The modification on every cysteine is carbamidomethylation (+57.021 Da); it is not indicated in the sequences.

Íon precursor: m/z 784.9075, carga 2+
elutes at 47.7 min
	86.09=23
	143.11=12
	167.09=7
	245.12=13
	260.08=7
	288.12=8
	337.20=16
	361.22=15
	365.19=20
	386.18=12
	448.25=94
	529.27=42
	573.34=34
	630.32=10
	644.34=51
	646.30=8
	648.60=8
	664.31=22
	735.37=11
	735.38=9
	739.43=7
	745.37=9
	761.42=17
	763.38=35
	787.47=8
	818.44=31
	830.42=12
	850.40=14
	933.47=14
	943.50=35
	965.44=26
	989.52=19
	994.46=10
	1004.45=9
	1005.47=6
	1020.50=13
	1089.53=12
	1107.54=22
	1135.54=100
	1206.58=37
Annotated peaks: -
Candidate: no peptide assigned
Neutral mass: 1567.800 Da

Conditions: The sample analysed here came from Cuniculiplasma divulgatum. Sample details: strain: S5 (JCM 30642T); material: cells; medium: modified DSMZ medium 88. enzyme=trypsin.